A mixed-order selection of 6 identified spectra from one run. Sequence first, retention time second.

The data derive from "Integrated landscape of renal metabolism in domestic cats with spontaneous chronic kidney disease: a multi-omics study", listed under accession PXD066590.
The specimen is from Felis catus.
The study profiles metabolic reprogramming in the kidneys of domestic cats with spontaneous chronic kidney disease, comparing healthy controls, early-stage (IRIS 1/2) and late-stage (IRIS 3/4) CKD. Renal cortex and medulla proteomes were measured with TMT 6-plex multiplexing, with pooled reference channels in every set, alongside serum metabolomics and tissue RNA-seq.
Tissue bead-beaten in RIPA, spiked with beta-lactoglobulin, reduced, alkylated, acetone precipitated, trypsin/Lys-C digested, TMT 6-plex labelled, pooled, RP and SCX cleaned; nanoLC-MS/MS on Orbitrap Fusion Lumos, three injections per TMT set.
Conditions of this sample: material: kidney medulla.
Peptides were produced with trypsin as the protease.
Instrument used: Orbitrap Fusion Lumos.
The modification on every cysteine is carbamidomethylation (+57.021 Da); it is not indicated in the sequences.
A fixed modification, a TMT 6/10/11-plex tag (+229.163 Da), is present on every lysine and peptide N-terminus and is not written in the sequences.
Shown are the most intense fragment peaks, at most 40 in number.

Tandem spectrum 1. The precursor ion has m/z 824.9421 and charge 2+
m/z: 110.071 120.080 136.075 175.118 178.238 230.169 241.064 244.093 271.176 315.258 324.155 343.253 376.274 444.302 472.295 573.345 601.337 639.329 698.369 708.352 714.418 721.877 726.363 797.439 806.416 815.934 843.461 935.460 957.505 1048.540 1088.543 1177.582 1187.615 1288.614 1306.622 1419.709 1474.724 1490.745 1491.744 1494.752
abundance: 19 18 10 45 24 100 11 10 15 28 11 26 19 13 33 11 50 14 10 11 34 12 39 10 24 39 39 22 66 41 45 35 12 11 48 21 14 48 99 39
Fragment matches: 175.118 [y1 +R] | 806.416 [y7] | 935.460 [y8 +E] | 1048.540 [y9 +L] | 1177.582 [y10 +E] | 1306.622 [y11 +E] | 343.253 [b1 +L] | 472.295 [b2 +E] | 601.337 [b3 +E] | 714.418 [b4 +L] | 843.461 [b5 +E] | 957.505 [b6 +N] | 1088.543 [b7 +M] | 1187.615 [b8 +V] | 271.176 [y2-NH3] | 1288.614 [y11-H2O] | 315.258 [a1] | 444.302 [a2] | 573.345 [a3] | 815.934 [precursor-H2O^2] | 244.093 [internal-EN] | 230.169 [whole tag]
Leading candidate: LEELENMVSSLR
Estimated confidence: confident
Other possibilities: nothing close
Retention time: 151.9 min

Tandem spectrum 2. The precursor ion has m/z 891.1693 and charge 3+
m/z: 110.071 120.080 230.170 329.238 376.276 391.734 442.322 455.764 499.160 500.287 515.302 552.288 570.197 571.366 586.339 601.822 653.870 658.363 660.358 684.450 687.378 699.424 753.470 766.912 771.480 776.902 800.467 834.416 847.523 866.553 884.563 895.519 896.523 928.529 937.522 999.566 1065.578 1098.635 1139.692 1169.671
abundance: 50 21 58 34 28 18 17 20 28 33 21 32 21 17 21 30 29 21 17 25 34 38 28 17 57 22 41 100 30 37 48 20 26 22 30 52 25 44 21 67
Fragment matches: 687.378 [y7] | 800.467 [y8 +L] | 937.522 [y9 +H] | 1065.578 [y10 +Q] | 653.870 [y12^2 +QI] | 766.912 [y14^2 +PE] | 329.238 [b1 +V] | 442.322 [b2 +L] | 571.366 [b3 +E] | 684.450 [b4 +L] | 771.480 [b5 +S] | 884.563 [b6 +I] | 1139.692 [b9 +PAS] | 391.734 [y8-H2O^2] | 753.470 [b5-H2O] | 866.553 [b6-H2O] | 110.071 [imm H] | 230.170 [whole tag]
Leading candidate: VLELSIPASPEQIQHLAGAIAER
Estimated confidence: confident
Other possibilities: nothing close
Retention time: 149.1 min

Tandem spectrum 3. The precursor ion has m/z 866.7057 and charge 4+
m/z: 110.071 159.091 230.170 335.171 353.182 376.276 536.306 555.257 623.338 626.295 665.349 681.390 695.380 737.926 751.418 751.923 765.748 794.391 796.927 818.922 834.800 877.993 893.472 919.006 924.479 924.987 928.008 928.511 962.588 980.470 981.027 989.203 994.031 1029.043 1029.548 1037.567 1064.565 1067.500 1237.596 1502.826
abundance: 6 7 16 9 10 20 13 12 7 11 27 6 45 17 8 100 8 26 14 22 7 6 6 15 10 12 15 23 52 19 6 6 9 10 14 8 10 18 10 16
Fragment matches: 376.276 [y1 +K] | 536.306 [y2 +C] | 665.349 [y3 +E] | 794.391 [y4 +E] | 980.470 [y5 +W] | 1067.500 [y6 +S] | 1237.596 [y8 +GL] | 695.380 [b8^2] | 1502.826 [b9 +I] | 751.923 [b9^2] | 928.008 [b13^2] | 1029.043 [b15^2 +MA] | 1064.565 [b16^2 +A] | 919.006 [b13-H2O^2] | 353.182 [internal-PPGT] | 555.257 [internal-PPGTMA] | 159.091 [imm W] | 230.170 [whole tag] | 928.511 [b13^2 M+1] | 1029.548 [b15^2 M+1]
Leading candidate: GQCIKETNIPPGTMAAVGLSWEECK
Estimated confidence: confident
Other possibilities: nothing close
Retention time: 127.8 min

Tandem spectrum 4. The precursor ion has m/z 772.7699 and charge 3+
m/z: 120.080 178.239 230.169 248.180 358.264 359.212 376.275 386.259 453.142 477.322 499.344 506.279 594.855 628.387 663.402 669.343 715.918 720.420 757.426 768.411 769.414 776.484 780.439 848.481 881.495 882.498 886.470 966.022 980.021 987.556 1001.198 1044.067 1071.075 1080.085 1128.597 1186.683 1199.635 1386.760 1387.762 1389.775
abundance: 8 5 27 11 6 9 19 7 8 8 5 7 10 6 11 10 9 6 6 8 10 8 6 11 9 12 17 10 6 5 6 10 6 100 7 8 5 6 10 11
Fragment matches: 376.275 [y1 +K] | 663.402 [y3 +TW] | 720.420 [y4 +G] | 848.481 [y6 +GA] | 594.855 [y9^2 +AIR] | 715.918 [y11^2 +LE] | 780.439 [y12^2 +E] | 966.022 [y15^2 +LEE] | 386.259 [b2 +GV] | 499.344 [b3 +L] | 628.387 [b4 +E] | 757.426 [b5 +E] | 886.470 [b6 +E] | 1128.597 [b8 +LE] | 1199.635 [b9 +A] | 987.556 [y7-NH3] | 358.264 [a2] | 230.169 [whole tag]
Leading candidate: GVLEEELEAIRGAGTWK
Estimated confidence: confident
Other possibilities: nothing close
Probable second peptide in the scan: EFYVLWTK, 2+, precursor 772.45. Ions: 477.322 [y2] | 506.279 [b2] | 669.343 [b3] | 768.411 [b4] | 776.484 [y4] | 881.495 [b5]
Retention time: 142.9 min

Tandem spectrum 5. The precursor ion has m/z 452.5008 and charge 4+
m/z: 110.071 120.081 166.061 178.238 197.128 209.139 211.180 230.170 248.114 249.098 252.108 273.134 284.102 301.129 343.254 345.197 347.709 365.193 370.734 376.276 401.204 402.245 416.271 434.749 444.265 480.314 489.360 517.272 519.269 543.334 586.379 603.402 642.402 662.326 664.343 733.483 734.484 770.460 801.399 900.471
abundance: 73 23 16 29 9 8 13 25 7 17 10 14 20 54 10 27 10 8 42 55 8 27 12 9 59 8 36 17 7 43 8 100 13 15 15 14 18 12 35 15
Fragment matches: 402.245 [y4] | 517.272 [y5 +D] | 664.343 [y6 +F] | 801.399 [y7 +H] | 401.204 [y7^2] | 900.471 [y8 +V] | 519.269 [y9^2 +H] | 345.197 [b1 +D] | 444.265 [b2 +V] | 543.334 [b3 +V] | 642.402 [b4 +V] | 770.460 [b5 +Q] | 416.271 [a2] | 365.193 [internal-VQH] | 110.071 [imm H] | 120.081 [imm F] | 230.170 [whole tag]
Leading candidate: DVVVQHVHFDGLGR
Estimated confidence: confident
Other possibilities: nothing close
Retention time: 59.8 min

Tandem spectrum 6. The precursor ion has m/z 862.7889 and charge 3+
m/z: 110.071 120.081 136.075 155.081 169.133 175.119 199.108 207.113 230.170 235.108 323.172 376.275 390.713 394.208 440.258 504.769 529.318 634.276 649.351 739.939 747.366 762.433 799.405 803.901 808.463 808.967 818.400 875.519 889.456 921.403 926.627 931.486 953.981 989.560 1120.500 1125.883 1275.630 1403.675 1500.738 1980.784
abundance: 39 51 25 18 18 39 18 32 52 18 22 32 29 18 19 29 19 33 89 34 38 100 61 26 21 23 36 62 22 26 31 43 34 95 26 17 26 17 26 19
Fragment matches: 175.119 [y1 +R] | 634.276 [y6] | 747.366 [y7 +I] | 818.400 [y8 +A] | 931.486 [y9 +L] | 1275.630 [y12 +ACI] | 1403.675 [y13 +Q] | 1500.738 [y14 +P] | 799.405 [y15^2 +P] | 649.351 [b4] | 762.433 [b5 +I] | 875.519 [b6 +I] | 989.560 [b7 +N] | 207.113 [internal-FS-CO] | 235.108 [internal-FS] | 323.172 [internal-PPQ] | 394.208 [internal-PPQA] | 120.081 [imm F] | 230.170 [whole tag]
Leading candidate: NFSAIINPPQACILAIGASEDR
Estimated confidence: confident
Other possibilities: nothing close
Retention time: 148.4 min